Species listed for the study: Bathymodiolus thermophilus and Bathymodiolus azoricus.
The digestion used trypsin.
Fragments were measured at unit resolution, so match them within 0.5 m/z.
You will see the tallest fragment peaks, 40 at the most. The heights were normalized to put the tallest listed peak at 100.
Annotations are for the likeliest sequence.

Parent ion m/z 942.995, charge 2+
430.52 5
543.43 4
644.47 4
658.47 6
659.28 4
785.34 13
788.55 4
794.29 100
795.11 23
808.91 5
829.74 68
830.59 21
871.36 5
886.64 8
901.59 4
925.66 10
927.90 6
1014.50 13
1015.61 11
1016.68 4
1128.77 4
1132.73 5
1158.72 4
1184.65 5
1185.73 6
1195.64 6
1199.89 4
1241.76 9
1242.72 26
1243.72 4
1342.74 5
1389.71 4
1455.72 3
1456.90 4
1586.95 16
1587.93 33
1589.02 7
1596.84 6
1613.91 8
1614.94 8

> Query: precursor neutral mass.
1883.975 Da, calculated as (m/z − 1.00728) × 2.

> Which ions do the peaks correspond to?
* 430.52 = y4
* 543.43 = y5 +I
* 658.47 = y6 +D
* 1014.50 = y9 +NLE
* 1184.65 = y11 +GI
* 1241.76 = y12 +G
* 1586.95 = y15 +PTF
* 794.29 = y15++
* 829.74 = y16++ +A
* 644.47 = b6
* 1342.74 = b13
* 1455.72 = b14 +I
* 1613.91 = b16 +SA
* 1596.84 = b16-NH3
* 1614.94 = b16 isotope

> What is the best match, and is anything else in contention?
1. NIAPTFGGINLEDISAPR (99%)

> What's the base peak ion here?
m/z 794.29: y15++, the last 15 residues (PTFGGINLEDISAPR), charge 2+.

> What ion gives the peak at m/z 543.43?
The ion observed at m/z 543.43 is y5. It represents the last 5 residues (ISAPR), charge 1+.

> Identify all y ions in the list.
y4, y5, y6, y9, y11, y12, y15 and y16.

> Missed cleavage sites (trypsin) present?
Missed cleavages: none.